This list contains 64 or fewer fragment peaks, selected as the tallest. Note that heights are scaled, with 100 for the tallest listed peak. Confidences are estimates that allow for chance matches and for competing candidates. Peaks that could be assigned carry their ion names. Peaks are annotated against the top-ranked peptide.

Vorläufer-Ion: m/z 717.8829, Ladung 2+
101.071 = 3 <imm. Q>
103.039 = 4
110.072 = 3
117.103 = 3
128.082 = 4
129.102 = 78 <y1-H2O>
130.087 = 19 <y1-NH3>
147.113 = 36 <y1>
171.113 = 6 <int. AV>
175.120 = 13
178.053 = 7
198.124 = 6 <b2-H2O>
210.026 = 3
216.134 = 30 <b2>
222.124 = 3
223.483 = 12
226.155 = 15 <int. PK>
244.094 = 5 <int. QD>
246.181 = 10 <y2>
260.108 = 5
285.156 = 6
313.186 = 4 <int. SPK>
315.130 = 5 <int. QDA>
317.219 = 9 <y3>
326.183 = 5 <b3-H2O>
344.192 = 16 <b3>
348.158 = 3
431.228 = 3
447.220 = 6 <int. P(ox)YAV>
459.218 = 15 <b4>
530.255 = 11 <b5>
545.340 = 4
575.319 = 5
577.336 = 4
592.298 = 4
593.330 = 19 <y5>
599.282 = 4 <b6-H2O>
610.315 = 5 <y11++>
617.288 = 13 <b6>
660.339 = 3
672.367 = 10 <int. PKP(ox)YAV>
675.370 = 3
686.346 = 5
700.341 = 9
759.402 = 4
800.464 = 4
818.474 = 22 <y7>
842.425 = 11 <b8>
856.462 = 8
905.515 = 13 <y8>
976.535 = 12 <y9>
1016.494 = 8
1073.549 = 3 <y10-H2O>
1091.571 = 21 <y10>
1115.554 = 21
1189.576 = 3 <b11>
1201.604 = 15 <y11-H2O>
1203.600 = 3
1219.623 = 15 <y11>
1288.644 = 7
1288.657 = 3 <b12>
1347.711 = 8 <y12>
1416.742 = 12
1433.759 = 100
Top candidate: SKQDASPKP(ox)YAVK
Match confidence: leaning
Measured neutral mass: 1433.751 Da

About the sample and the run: Species in the dataset: Chlamydomonas reinhardtii and Saccharomyces cerevisiae. The sample: material: cell lysate; medium: full medium with 2% glucose; extract: GFP-Trap co-immunoprecipitation, on-bead tryptic digest. Proteolytic enzyme: trypsin. Acquisition instrument: Q Exactive HF. Processing: isotope clusters collapsed and converted to charge 1; other peaks left as measured.